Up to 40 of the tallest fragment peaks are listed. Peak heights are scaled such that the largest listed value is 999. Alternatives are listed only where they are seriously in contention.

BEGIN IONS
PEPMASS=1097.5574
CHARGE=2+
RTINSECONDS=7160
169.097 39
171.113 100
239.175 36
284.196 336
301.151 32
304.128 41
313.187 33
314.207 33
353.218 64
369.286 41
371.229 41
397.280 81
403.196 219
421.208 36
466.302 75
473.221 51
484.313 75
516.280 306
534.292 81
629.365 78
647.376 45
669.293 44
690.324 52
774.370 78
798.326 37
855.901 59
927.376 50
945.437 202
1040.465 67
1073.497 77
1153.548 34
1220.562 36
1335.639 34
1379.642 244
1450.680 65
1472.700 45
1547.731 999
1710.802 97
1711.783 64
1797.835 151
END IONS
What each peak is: {"669.29": "y(7)", "927.38": "y(9) +EE", "1040.47": "y(10) +L", "1153.55": "y(11) +I", "1379.64": "y(13) +PE", "690.32": "y(13)++", "1450.68": "y(14) +A", "1547.73": "y(15) +P", "774.37": "y(15)++", "1710.80": "y(16) +Y", "855.90": "y(16)++", "1797.84": "y(17) +S", "171.11": "b(2) +AV", "284.20": "b(3) +L", "397.28": "b(4) +I", "484.31": "b(5) +S", "647.38": "b(6) +Y", "466.30": "b(5)-H2O", "629.37": "b(6)-H2O", "369.29": "a(4)", "169.10": "PA internal", "314.21": "LIS internal"}
Hits:
1. AVLISYPAPEILEEAEQGAHG: 99%
Calculated monoisotopic mass: 2193.0954 Da
Precursor error: +2.2 ppm
Matched intensity: 66%
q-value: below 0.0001
Neutral mass: 2193.100 Da
Residues whose order the peaks leave open: A1-V2, P9-E10, A15-G21

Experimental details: Cleaved with trypsin. Fragment spectra were generated by HCD and measured on Orbitrap Exploris 480.